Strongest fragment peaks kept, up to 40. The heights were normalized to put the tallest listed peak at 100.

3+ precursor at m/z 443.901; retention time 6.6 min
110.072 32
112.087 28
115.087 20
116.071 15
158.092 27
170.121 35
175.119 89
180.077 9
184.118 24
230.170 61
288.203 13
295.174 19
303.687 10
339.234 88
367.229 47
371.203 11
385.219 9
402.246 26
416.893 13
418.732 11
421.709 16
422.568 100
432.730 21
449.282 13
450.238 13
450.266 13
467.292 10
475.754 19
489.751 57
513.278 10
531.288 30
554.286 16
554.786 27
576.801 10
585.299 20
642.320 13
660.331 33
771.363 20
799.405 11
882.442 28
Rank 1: (tmt)-HM(ox)REENLR
P(correct): 99%
Not ruled out: none in contention
Mods: a TMT 6/10/11-plex tag on the N-terminus and oxidation on M2
Elemental formula: C51[13C]4H93N18[15N]O17S
Calculated mass: 1328.6822 Da
Order not fixed by the main ion series: M2-R3
Ions assigned: H immonium = 110.072, R-NH3 immonium = 112.087, y1-NH3 = 158.092, y1 = 175.119, b1++ = 184.118, whole tag = 230.170, y2 = 288.203, a1 = 339.234, b1 = 367.229, y3-NH3 = 385.219, y3 = 402.246, parent-CH4SO+++ = 422.568, b2-CH4SO = 450.266, y4-H2O = 513.278, y4 = 531.288, y5-H2O = 642.320, y5 = 660.331, b4 = 799.405

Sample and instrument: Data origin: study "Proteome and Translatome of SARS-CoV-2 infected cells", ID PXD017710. This sample is of Homo sapiens origin. Sample conditions: run type: fraction series; material: cells; fraction: 2. The protein sample was treated with trypsin for digestion. Fragmentation: HCD; instrument: Q Exactive HF.